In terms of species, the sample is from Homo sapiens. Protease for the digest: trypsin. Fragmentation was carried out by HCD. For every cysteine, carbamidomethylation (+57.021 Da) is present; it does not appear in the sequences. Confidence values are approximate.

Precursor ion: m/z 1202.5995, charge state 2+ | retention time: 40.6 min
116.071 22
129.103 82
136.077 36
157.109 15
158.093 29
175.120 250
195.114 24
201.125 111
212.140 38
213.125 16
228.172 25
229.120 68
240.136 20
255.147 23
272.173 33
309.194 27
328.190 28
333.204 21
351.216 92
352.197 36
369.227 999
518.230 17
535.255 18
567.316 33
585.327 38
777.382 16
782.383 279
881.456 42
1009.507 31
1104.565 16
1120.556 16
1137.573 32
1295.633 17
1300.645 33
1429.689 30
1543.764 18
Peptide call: DLVKENYLEYQQVPNSDPPR - very strong, 99%
PTMs: none | Formula: C106H162N28O36 | Mass error: +5.7 ppm | Cleavages seen: 12 of 19 | Observed mass: 2403.184 Da | Order not fixed by the main ion series: D1-L2, K4-E5, N6-L8, P14-D17
Fragment assignments: immonium Y = 136.077 | y_1-H2O = 157.109 | y_1-NH3 = 158.093 | y_1 = 175.120 | internal PP = 195.114 | a_2 = 201.125 | internal VK = 228.172 | b_2 = 229.120 | y_2-NH3 = 255.147 | y_2 = 272.173 | b_3 = 328.190 | y_3-H2O = 351.216 | y_3-NH3 = 352.197 | y_3 = 369.227 | internal KENY = 535.255 | b_5-H2O = 567.316 | b_5 = 585.327 | y_7 = 782.383 | y_8 = 881.456 | y_9 = 1009.507 | b_9 = 1104.565 | y_10-NH3 = 1120.556 | y_10 = 1137.573 | y_11 = 1300.645 | y_12 = 1429.689